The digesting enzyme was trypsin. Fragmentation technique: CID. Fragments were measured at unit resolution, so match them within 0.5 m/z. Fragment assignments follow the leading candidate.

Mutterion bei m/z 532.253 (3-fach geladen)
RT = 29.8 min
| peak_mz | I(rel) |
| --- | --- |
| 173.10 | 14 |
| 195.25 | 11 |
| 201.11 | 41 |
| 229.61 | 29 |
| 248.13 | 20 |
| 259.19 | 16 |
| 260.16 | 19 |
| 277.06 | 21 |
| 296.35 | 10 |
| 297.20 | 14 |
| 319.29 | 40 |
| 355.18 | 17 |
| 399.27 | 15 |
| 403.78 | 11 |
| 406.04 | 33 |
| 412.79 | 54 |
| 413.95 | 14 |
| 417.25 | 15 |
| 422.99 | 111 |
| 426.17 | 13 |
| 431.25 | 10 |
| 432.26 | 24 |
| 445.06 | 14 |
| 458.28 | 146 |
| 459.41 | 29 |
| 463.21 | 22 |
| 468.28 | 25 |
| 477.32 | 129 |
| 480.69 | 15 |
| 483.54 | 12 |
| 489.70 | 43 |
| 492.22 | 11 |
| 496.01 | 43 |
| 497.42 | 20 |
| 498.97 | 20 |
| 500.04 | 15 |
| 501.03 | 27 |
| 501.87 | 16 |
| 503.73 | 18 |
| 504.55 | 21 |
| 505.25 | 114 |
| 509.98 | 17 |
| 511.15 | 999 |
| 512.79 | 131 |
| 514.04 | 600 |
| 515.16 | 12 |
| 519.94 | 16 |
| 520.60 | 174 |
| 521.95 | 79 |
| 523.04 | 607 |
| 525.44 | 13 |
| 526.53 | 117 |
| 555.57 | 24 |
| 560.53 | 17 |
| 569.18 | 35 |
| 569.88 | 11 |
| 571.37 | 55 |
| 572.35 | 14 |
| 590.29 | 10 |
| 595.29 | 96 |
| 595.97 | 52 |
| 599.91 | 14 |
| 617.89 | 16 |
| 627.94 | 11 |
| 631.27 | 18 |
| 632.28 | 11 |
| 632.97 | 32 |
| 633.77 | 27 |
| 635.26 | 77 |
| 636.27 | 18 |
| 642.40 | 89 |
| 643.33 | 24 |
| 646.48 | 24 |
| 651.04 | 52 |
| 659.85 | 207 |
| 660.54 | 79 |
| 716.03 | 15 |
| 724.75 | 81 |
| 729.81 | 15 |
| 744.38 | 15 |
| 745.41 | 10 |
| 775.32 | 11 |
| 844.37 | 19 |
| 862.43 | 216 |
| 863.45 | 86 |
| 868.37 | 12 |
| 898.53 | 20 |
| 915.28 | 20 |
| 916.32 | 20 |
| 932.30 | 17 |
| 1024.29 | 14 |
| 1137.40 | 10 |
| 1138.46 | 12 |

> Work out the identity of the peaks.
y2 = 248.13, y4 = 458.28, y4++ = 229.61, y5 = 571.37, y6 = 642.40, y9++ = 521.95, y10++ = 595.29, y11++ = 659.85, b2 = 277.06, b3 = 406.04, b6++ = 412.79, b7++ = 477.32, b9++ = 569.18, b7-H2O++ = 468.28, b8++ or y9-H2O++ = 512.79, b12++ or y12++ = 724.75, prec-H2O+++ = 526.53, y4 isotope = 459.41, y5 isotope = 572.35, y6 isotope = 643.33

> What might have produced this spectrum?
M[Oxidation]EEM[Oxidation]RDEALPITK
Confidence: 0.99
Could also be: none close